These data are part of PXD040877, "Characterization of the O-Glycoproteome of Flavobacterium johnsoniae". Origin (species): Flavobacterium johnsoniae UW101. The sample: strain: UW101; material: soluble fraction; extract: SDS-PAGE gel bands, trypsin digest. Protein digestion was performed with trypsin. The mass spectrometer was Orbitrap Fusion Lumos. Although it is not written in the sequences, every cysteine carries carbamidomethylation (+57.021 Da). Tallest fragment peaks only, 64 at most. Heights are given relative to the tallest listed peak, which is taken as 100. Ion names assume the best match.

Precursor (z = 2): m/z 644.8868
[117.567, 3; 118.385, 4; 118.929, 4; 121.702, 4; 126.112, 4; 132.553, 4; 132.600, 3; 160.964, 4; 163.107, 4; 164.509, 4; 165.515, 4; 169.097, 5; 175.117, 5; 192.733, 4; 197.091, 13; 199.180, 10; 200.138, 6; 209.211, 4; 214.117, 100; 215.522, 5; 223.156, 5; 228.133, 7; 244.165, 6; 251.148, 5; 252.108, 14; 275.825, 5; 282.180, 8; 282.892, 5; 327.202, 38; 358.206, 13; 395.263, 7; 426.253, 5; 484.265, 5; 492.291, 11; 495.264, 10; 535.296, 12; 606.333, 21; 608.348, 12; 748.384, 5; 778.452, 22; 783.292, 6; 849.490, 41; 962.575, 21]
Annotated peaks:
244.17 y2 +PK
358.21 y3 +N
495.26 y4 +H
608.35 y5 +L
778.45 y7 +GI
849.49 y8 +A
962.58 y9 +I
214.12 b2 +VN
327.20 b3 +L
197.09 b2-NH3
200.14 int. NL-CO
223.16 int. LH-CO
228.13 int. NL
251.15 int. LH
252.11 int. HN
Suggested sequence: VNLIAGILHNPK (99%)
Mods: none
Bonds covered: 8 of 11
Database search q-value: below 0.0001
Protein match: ABC transporter related, ATPase component (Fjoh_1096, A5FKZ0)
Protein's organism: Flavobacterium johnsoniae
Residues the ladder does not order: V1-N2, G6-I7, P11-K12